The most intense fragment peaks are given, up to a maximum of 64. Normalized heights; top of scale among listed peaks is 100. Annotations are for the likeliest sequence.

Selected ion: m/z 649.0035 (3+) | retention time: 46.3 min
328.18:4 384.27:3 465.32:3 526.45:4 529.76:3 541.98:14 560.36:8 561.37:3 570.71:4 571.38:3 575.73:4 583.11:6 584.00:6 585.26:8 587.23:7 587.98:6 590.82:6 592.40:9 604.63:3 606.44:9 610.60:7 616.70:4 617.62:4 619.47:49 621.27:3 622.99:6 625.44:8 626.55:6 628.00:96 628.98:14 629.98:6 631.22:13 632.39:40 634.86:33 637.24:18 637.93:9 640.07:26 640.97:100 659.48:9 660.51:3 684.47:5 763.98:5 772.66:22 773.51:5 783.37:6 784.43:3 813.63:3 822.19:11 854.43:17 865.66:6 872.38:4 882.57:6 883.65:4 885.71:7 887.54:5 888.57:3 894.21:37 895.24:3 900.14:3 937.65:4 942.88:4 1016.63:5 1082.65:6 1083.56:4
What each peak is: 560.36 = y4, 659.48 = y5 +V, 887.54 = y7 +DI, 1016.63 = y8 +E, 637.24 = y10++ +EQ, 822.19 = y13++ +VNR, 865.66 = y14++ +S, 894.21 = y15++ +G, 937.65 = y16++ +S, 465.32 = b9++, 529.76 = b10++ +E, 900.14 = b16++, 384.27 = b5-H2O, 634.86 = b12-H2O++, 772.66 = y6 or y12++, 561.37 = y4 M+1, 660.51 = y5 M+1, 888.57 = y7 M+1
Shortlist:
1. ASGSVNREQEDIVK(+43.01)IEK, probability 70%
2. something unlisted, probability 30%
Observed mass: 1943.989 Da

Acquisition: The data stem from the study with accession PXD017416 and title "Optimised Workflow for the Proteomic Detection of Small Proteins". The biological source of the sample is Bacillus subtilis subsp. subtilis str. 168. Experimental condition: strain: 168 trp+; material: cells; extract: Lys-C digest; method: LTQ Orbitrap Elite, CID. The experiment used CID for fragmentation. Fragment tolerance: 0.5 m/z.